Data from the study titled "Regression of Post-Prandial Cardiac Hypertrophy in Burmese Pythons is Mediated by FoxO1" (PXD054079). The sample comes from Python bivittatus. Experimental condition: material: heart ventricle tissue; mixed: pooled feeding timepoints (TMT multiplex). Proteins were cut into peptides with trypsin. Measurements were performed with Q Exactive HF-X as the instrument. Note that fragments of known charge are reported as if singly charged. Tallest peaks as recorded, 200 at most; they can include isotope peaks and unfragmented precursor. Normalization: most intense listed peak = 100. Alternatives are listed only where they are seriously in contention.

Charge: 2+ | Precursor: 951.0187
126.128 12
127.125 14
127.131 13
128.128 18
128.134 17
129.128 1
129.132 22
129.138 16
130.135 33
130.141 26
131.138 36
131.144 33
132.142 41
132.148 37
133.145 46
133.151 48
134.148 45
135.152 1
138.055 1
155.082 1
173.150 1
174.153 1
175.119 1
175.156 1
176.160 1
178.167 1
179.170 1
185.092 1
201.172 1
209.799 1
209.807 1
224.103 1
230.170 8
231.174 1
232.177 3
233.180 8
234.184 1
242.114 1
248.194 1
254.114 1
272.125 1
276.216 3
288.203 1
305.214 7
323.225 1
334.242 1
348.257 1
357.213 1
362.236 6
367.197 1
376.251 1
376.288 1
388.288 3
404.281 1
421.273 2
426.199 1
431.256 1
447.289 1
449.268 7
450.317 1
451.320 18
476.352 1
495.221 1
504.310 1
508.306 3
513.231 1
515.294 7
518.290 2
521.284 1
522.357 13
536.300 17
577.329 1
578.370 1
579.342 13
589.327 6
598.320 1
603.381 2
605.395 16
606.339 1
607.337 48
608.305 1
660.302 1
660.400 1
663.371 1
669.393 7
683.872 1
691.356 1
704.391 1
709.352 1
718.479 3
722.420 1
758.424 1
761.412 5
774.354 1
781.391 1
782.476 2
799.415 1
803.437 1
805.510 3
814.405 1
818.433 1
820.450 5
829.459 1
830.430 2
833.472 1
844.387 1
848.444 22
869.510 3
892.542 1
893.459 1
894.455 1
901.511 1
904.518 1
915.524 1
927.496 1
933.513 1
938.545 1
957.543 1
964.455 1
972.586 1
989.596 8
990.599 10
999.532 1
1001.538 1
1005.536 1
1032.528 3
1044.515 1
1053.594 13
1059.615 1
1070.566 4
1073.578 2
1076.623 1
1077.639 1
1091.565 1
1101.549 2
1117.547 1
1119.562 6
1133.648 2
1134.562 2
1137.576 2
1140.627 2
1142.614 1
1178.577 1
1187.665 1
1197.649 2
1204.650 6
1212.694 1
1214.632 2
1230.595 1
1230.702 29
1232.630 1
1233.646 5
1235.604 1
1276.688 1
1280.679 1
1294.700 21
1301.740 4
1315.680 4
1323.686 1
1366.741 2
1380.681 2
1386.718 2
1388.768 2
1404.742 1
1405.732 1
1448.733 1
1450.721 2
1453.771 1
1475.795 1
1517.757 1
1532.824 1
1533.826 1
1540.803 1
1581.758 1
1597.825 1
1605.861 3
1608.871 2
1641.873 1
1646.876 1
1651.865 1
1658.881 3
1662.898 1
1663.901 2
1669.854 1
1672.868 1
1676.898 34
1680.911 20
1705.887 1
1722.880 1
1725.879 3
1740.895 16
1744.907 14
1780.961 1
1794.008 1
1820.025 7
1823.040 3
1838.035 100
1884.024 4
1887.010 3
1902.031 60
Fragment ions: reporter at 126.128, reporter at 127.125, reporter at 127.131, reporter at 128.128, reporter at 128.134, reporter at 129.128, reporter at 129.132, reporter at 129.138, reporter at 130.135, reporter at 130.141, reporter at 131.138, reporter at 131.144, reporter at 132.142, reporter at 132.148, reporter at 133.145, reporter at 133.151, reporter at 134.148, reporter at 135.152, internal-PGS-H2O at 224.103, internal-PGS at 242.114, internal-SPS-H2O at 254.114, internal-SPS at 272.125, whole tag at 305.214, a1 at 334.242, b1 at 362.236, a2 at 421.273, internal-PGSPS at 426.199, b2-H2O at 431.256, b2 at 449.268, y1 at 451.320, a3 at 508.306, internal-PGSPSS at 513.231, b3-H2O at 518.290, y2 at 522.357, b3 at 536.300, a4 at 579.342, b4-H2O at 589.327, y3-CH4SO at 605.395, b4 at 607.337, y3 at 669.393, b5 at 704.391, y4-CH4SO at 718.479, b6 at 761.412, y4 at 782.476, y5-CH4SO at 805.510, a7 at 820.450, b7-H2O at 830.430, b7 at 848.444, y5 at 869.510, y6-CH4SO at 892.542, y7-CH4SO at 989.596, y7-CH4SO isotope at 990.599, b9 at 1032.528, y7 at 1053.594, y8-CH4SO at 1076.623, a10 at 1091.565, b10-H2O at 1101.549, b10 at 1119.562, y9-CH4SO at 1133.648, y8 at 1140.627, y9 at 1197.649, b11-H2O at 1214.632, y10-CH4SO at 1230.702, y10-H2O at 1276.688, y10 at 1294.700, y11-CH4SO at 1301.740, b12-CH4SO at 1315.680, b13-CH4SO at 1386.718, y12-CH4SO at 1388.768, b13 at 1450.721, y13-CH4SO at 1475.795
Hits:
1) [TMTpro]-GSSAPGSPSSIM[Oxidation]AK[TMTpro] (99%)
Modified residues: a TMTpro tag on the N-terminus, oxidation on M12 and a TMTpro tag on K14; Formula: C68[13C]14H139N17[15N]4O27S; Explained intensity: 67%; Backbone bonds with an ion: 12 of 13; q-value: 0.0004; From protein: Dematin (DMTN, A0A9F2R3F7); Taxon: Python bivittatus; Order taken from the database: P8-S9